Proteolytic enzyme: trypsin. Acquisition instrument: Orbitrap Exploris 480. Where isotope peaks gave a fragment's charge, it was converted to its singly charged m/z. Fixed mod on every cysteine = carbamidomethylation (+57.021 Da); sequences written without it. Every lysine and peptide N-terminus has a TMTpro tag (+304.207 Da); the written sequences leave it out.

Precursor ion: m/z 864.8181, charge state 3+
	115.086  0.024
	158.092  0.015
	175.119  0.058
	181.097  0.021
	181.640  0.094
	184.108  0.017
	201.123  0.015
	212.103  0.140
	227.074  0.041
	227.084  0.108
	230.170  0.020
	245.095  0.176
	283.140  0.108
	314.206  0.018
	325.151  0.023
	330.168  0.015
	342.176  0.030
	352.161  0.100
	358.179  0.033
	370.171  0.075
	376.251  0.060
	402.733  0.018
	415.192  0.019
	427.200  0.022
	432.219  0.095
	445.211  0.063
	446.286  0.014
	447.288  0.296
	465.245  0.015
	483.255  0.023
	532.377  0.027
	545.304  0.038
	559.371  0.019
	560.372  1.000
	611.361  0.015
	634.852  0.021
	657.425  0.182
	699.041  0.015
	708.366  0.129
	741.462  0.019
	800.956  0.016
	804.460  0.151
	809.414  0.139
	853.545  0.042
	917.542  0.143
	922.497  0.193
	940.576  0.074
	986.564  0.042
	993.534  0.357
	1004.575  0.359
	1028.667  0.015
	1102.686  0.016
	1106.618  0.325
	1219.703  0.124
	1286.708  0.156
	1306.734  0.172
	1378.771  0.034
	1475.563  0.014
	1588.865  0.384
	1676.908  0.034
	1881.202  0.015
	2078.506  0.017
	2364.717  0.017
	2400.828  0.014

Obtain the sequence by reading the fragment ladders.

Precursor at m/z 864.8181 and 3+, hence neutral mass 2591.432 Da.

Here is the y series, read from the C-terminus and starting from water plus a proton (19.018):
y1 175.119: +156.101 = R
y 432.219: +257.100 = a gap, perhaps A + W, or C(+57.02) + P, or E + Q
y 545.304: +113.085 = L/I
y 708.366: +163.062 = Y
y 809.414: +101.048 = T
y 922.497: +113.083 = L/I
y 993.534: +71.037 = A
y 1106.618: +113.084 = L/I
y 1219.703: +113.085 = L/I
y 1306.734: +87.031 = S
y 1588.865: +282.131 = a gap, not read here
Step from the last y ion to MH+: 1003.57 = a gap, not read here

Series: b; read from: N-terminus; start: a proton (1.007):
b1 376.251: +375.244 = A with the terminal +304.21
b2 447.288: +71.037 = A
b3 560.372: +113.084 = L/I
b4 657.425: +97.053 = P
b5 804.460: +147.035 = M(+15.99)
b6 917.542: +113.082 = L/I
b7 1004.575: +87.033 = S
b 1286.708: +282.133 = a gap, not read here

So far the sequence reads AALPM[Oxidation]LS<282.133>SLLALTYL<257.100>R, with masses in place of the unread parts. L = Leu or Ile.

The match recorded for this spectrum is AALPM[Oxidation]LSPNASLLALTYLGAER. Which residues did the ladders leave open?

282.133: PNA, 282.133 by calculation
257.100: GAE, 257.101 by calculation
The peptide's calculated mass is 2591.432 Da.

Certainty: 99%
Annotation: y1 +R (175.119), y4 +GAE (432.219), y5 +L (545.304), y6 +Y (708.366), y7 +T (809.414), y8 +L (922.497), y9 +A (993.534), y10 +L (1106.618), y11 +L (1219.703), y12 +S (1306.734), y15 +PNA (1588.865), b1 +A (376.251), b2 +A (447.288), b3 +L (560.372), b4 +P (657.425), b5 +M[Oxidation] (804.460), b6 +L (917.542), b7 +S (1004.575), b10 +PNA (1286.708), y1-NH3 (158.092), y4-NH3 (415.192), b6-CH4SO (853.545), b7-CH4SO (940.576), b7-H2O (986.564), a3 (532.377), int PN-CO (184.108), int LS (201.123), int PN (212.103), int PM[Oxidation] (245.095), int PNA (283.140), int SLL (314.206), int LPM[Oxidation] (358.179), int SPNA (370.171), int PM[Oxidation]LS (445.211), int PNASL (483.255)